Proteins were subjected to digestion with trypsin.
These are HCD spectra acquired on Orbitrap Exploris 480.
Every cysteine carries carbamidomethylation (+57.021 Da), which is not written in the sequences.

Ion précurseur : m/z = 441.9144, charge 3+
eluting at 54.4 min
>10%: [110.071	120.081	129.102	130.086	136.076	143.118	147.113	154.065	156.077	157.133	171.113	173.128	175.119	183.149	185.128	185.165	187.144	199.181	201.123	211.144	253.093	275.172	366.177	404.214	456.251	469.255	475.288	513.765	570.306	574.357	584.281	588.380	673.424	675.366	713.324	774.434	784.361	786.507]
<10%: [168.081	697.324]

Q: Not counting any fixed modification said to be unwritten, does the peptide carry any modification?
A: No, none.

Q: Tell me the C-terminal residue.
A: Lysine (K)

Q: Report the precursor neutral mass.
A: 1322.721 Da, i.e. (m/z − 1.00728) × 3.

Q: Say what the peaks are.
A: imm(H) (110.07) | y1-H2O (129.10) | y1-NH3 (130.09) | y1 (147.11) | a2 (157.13) | b2 (185.13) | y2-NH3 (201.12) | y3 (275.17) | internal-LDH (366.18) | y4 (404.21) | y9²⁺ (456.25) | y10²⁺ (513.77) | y11²⁺ (570.31) | y7 (675.37) | y8 (774.43)

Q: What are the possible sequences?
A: ALLDHVSAIEGAK (confidence 99%)

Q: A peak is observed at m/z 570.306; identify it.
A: The peak at m/z 570.306 is assigned to y11²⁺, which represents the last 11 residues (LDHVSAIEGAK), charge 2+.

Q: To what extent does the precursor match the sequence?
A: The calculated value is m/z 441.9137, and the resulting error is +1.5 ppm.